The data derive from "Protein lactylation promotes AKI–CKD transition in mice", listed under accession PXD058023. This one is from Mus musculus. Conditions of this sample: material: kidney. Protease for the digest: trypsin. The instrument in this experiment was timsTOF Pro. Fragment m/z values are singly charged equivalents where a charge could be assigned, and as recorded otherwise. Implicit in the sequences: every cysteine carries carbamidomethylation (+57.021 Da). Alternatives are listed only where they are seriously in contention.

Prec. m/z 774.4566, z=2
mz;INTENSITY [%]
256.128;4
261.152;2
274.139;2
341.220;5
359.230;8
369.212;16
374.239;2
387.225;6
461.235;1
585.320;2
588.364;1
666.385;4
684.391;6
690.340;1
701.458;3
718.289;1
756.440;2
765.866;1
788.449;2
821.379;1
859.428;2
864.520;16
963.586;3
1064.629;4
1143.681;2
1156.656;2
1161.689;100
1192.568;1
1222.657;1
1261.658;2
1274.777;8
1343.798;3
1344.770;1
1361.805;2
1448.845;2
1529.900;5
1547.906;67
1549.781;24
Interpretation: VSSLPTVYLK(hib)LGGK
Match confidence: 0.90
Alternative assignments: none found
Modified residues: hydroxyisobutyrylation on K10 | Precursor error: +1.0 ppm | Matched intensity: 85% | Bond coverage: 12 of 13 | Observed mass: 1546.899 Da | Stretches of unproven order: G13-K14
Assigned peaks: 256.128 -> b3-H2O+; 261.152 -> y3+; 274.139 -> b3+; 359.230 -> a4+; 369.212 -> b4-H2O+; 374.239 -> y4+; 387.225 -> b4+; 461.235 -> int. PTVY; 585.320 -> b6+; 588.364 -> y5+; 666.385 -> b7-H2O+; 684.391 -> b7+; 701.458 -> y6+; 788.449 -> int. PTVYLK(hib); 864.520 -> y7+; 963.586 -> y8+; 1064.629 -> y9+; 1143.681 -> y10-H2O+; 1156.656 -> b10-H2O+; 1161.689 -> y10+; 1274.777 -> y11+; 1343.798 -> y12-H2O+; 1344.770 -> b12+; 1361.805 -> y12+; 1448.845 -> y13+; 1547.906 -> prec+